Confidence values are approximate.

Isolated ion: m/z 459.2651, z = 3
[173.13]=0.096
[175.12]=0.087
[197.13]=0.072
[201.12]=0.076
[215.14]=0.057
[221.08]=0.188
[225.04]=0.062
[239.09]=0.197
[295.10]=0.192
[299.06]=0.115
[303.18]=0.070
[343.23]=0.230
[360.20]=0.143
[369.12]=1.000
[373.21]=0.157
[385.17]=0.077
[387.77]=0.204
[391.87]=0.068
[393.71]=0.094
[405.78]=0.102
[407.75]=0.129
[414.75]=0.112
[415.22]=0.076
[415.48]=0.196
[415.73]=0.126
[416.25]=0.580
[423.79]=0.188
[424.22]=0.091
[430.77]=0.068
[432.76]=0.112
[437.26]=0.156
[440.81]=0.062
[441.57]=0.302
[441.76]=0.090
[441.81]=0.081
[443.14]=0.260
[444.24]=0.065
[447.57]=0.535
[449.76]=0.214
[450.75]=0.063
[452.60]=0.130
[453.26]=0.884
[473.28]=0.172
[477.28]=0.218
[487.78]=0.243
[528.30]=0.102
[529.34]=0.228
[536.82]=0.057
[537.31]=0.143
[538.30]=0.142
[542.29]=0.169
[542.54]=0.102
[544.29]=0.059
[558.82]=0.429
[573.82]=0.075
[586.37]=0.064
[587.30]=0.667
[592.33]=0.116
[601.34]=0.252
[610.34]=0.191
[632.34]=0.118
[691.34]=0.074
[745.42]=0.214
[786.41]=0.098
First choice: ELYRERLLQR (99%)
PTMs: none
Molecular formula: C60H102N20O17
Cleavages seen: 6 of 9
Protein: Protein mono-ADP-ribosyltransferase PARP10 (PARP10, Q53GL7)
Residues: 866-875
Species: Homo sapiens
Observed mass: 1374.773 Da
Order not shown by the fragments: L2-R4
Marked peaks:
175.12 y1
215.14 a2
303.18 y2
343.23 y5(2+)
407.75 y6(2+)
415.22 b6-H2O(2+)
416.25 y9(3+)
424.22 b6(2+)
453.26 precursor-H2O(3+)
477.28 y7-NH3(2+)
528.30 b8-H2O(2+)
529.34 y4
537.31 b8(2+)
544.29 b4-H2O
558.82 y8-NH3(2+)
592.33 b9-H2O(2+)
601.34 b9(2+)
691.34 b5
Probable second peptide in the scan: SAATLLANR/2 at m/z 458.76, with y3 360.20, b5 444.24, y4 473.28, y5 586.37

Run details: The sample is from Homo sapiens. HLA class I (W6/32) and class II (Tü39, L243) peptide complexes immunoaffinity purified from tissue; peptides analysed by reversed-phase nanoLC-MS/MS on LTQ Orbitrap, five technical replicates per sample; Proteome Discoverer search, unspecific cleavage, 5% FDR. The sample: material: tumor tissue; clinical group: clear cell renal cell carcinoma; extract: HLA class I peptides (W6/32 immunoprecipitation). The peptides went into the measurement without being digested by a protease. How were the spectra acquired? On LTQ Orbitrap, using CID.